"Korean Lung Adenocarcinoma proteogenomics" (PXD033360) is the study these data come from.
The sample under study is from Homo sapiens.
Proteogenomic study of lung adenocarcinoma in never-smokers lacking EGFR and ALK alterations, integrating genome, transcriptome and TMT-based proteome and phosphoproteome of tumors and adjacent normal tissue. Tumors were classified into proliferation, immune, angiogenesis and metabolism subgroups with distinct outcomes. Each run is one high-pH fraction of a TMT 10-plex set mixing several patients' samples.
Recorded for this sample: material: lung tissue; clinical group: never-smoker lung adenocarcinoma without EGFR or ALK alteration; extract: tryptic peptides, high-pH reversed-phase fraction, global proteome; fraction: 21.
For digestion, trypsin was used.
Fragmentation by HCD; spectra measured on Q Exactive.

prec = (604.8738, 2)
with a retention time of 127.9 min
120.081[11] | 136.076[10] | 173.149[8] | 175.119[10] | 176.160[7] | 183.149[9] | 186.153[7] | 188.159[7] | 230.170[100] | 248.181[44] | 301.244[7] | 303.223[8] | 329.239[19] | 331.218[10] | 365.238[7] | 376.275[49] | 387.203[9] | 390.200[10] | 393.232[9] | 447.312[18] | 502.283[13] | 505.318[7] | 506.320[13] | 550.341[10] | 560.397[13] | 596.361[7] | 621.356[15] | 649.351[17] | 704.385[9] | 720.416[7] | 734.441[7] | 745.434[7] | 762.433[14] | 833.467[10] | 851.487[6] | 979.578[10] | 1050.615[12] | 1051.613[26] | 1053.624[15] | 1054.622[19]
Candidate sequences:
1. (tmt)-TGNFLAK(tmt), 0.99
Mods: a TMT 6/10/11-plex tag on the N-terminus and a TMT 6/10/11-plex tag on K7
Molecular formula: C50[13C]8H95N11[15N]2O14
Theoretical neutral mass: 1207.7331 Da
Share of listed intensity explained: 49%
Protein: WD repeat-containing protein 81 (WDR81, Q562E7)
Species: Homo sapiens
Precursor neutral mass: 1207.733 Da
Order not shown by the fragments: G2-N3
Matched peaks: intact tag (230.170); y1 (376.275); y2 (447.312); b4 (649.351); a4 (621.356); b5 (762.433); b3 (502.283); y3 (560.397); Imm-F (120.081); b1 (331.218); b6 (833.467); a1 (303.223); parent-NH3(2+) (596.361); a5 (734.441)